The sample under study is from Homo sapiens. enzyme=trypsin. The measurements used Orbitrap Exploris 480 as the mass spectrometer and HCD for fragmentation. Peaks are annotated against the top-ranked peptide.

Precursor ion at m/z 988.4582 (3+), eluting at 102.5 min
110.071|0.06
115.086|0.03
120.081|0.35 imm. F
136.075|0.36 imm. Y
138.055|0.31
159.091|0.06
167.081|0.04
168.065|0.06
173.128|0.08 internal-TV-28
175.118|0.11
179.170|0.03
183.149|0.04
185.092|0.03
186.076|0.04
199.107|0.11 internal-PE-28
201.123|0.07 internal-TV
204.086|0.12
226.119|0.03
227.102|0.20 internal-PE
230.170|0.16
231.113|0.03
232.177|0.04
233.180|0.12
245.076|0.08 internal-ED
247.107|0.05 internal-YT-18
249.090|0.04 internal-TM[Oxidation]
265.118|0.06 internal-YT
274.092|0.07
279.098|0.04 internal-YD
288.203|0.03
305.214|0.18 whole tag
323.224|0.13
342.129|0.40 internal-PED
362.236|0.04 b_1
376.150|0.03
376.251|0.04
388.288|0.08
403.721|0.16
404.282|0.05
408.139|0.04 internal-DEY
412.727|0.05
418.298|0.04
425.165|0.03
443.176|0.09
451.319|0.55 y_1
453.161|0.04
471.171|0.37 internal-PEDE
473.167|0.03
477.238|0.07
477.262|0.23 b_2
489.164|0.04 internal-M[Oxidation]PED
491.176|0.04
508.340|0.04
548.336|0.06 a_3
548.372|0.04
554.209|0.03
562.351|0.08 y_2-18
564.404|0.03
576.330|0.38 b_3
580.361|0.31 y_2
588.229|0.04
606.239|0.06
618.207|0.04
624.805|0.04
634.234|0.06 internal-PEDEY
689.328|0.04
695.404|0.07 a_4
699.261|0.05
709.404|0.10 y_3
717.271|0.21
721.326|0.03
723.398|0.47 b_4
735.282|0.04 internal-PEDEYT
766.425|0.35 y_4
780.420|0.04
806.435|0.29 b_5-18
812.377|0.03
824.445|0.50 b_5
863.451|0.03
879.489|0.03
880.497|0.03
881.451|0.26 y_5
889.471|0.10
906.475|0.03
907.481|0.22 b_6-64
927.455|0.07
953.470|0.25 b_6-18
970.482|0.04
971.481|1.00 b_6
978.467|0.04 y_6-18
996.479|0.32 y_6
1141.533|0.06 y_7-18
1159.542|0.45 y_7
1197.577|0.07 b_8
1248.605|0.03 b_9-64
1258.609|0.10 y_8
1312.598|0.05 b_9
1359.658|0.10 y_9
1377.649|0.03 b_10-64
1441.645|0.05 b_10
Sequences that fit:
#1 [TMTpro]-GDVFTM[Oxidation]PEDEYTVYDDGEEK[TMTpro], 0.99
Modified residues: a TMTpro tag on the N-terminus, oxidation on M6 and a TMTpro tag on K20 | Mass error: -1.2 ppm | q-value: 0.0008 | Protein's organism: Homo sapiens | Precursor neutral mass: 2962.353 Da | Residues whose order the peaks leave open: P7-E8